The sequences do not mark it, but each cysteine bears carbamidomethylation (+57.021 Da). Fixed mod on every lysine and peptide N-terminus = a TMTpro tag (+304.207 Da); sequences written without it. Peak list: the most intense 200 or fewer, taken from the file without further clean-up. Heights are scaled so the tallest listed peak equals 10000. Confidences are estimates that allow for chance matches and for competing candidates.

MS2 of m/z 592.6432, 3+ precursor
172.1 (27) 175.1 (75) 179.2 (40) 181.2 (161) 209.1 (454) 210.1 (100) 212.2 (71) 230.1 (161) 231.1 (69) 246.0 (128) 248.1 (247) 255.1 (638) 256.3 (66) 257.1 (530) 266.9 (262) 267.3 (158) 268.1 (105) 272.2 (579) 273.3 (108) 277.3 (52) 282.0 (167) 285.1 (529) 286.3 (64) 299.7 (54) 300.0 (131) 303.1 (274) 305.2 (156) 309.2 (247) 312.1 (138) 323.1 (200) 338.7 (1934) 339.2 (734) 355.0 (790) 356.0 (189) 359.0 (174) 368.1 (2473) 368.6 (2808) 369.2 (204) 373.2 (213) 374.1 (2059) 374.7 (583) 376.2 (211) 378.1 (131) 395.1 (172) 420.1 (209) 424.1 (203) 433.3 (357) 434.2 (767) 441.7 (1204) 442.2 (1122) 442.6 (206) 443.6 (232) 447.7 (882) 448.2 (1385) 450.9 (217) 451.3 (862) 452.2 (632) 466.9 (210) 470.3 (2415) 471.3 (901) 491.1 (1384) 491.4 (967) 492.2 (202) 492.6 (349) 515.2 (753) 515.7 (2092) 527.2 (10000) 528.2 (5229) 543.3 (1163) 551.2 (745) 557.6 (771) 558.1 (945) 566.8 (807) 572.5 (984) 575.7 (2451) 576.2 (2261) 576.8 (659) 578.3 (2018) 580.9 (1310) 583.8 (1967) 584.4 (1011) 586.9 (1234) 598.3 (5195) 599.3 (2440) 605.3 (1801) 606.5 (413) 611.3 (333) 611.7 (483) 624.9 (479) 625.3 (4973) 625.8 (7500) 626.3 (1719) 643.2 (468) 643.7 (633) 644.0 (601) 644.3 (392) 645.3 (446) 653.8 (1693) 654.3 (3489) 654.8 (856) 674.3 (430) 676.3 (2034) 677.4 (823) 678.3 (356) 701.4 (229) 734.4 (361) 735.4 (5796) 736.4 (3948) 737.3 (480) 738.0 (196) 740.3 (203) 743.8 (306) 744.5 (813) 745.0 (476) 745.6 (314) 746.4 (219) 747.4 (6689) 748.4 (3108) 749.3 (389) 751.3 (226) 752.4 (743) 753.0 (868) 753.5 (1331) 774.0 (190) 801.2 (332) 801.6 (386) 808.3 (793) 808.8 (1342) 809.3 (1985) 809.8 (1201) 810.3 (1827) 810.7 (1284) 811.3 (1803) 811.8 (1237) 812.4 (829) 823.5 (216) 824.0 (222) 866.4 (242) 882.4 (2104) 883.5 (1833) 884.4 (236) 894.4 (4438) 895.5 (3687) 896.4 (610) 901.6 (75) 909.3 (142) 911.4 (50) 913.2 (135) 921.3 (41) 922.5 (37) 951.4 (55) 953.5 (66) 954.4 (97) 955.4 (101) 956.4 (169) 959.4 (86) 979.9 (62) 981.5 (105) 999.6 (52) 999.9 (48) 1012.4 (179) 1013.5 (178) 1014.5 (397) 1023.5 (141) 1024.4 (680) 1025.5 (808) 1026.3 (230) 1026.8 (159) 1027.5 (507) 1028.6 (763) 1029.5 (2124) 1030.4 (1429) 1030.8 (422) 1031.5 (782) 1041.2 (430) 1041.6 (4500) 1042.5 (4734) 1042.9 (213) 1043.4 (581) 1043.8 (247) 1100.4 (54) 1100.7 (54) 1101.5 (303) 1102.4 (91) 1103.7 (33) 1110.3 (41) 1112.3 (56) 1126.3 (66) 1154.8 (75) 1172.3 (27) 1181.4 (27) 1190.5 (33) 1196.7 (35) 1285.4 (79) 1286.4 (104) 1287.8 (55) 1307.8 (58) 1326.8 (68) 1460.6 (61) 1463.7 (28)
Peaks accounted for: 527.2: y5; 747.4: b5; 735.4: y7; 598.3: y6; 625.3: b9++; 1041.6: b7; 894.4: b6; 654.3: b10++; 748.4: b5 13C; 368.6: y7++; 599.3: y6 13C; 470.3: y4; 1029.5: y9; 882.4: y8; 515.7: y9++; 676.3: b4; 605.3: b3; 1030.4: y9 13C; 491.1: b2; 580.9: b8-H2O++; 441.7: y8++; 471.3: y4 13C; 447.7: b6++; 753.0: b12++; 677.4: b4 13C; 272.2: y2; 606.5: b3 13C; 373.2: y3; 376.2: b1
Peptide matches:
* ADNAAFFHAGPTPR	99%
Chemical formula: C74[13C]7H119N21[15N]2O22; Error: +0.1 ppm; Share of listed intensity explained: 42%; Cleavages seen: 12 of 13

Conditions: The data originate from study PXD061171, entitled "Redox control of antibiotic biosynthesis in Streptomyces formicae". Taxonomy: Streptomyces formicae. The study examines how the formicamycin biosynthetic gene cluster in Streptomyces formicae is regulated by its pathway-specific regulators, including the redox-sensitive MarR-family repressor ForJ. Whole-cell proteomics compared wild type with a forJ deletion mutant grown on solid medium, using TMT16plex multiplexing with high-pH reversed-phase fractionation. Sample conditions: material: whole-cell biomass; medium: SFM agar; time: 5 days growth. Proteolysis was carried out with trypsin. The instrument was Orbitrap Eclipse, and the fragmentation method was CID. Fragment m/z values are accurate only to about 0.5.